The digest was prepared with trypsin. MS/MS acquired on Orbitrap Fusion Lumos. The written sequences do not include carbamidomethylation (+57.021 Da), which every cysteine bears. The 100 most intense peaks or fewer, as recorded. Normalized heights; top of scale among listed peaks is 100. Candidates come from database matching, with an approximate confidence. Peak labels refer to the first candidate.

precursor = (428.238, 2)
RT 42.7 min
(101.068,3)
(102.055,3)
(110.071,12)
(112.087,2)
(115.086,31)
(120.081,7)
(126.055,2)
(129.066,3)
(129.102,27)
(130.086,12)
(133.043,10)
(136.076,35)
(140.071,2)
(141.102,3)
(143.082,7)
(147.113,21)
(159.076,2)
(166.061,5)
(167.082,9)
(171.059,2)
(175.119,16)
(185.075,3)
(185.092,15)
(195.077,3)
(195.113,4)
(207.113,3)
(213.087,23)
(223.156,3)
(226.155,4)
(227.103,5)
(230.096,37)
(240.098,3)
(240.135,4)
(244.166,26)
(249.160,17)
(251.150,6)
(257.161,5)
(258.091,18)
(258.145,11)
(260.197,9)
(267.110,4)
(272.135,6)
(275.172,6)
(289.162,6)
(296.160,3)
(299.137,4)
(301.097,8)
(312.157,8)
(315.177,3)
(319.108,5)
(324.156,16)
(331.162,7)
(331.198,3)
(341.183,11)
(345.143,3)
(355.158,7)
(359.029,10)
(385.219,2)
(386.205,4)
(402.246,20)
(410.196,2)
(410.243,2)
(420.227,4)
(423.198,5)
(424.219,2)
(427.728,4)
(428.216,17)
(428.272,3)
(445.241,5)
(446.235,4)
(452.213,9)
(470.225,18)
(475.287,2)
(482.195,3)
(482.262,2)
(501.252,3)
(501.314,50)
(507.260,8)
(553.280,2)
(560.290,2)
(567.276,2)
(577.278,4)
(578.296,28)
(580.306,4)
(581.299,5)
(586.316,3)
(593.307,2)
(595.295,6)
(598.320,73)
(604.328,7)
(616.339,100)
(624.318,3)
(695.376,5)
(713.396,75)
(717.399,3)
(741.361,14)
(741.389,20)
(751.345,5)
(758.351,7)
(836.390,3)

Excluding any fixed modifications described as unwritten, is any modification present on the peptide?
No, none to report.

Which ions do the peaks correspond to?
y5 = 616.339 | y6 = 713.396 | y4 = 501.314 | a2 = 115.086 | y3 = 402.246 | y1 = 175.119 | internal PDV = 312.157 | b2 = 143.082 | b4 = 355.158 | y2 = 289.162 | y2-NH3 = 272.135 | b3 = 240.135 | y3-NH3 = 385.219 | imm. R-NH3 = 112.087

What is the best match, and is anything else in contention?
AAPDVLNR [almost certain]

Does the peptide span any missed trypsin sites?
Count: 0.

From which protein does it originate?
AAA+ ATPase domain-containing protein (g.40553, A0A1B6F8M3, Cuerna arida), residues 465 to 472 (not unique: other genes encoding it, 1).

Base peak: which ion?
m/z 616.339 is assigned as y5, that is, the last 5 residues (DVLNR), charge 1+.

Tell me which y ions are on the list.
y1, y2, y3, y4, y5 and y6.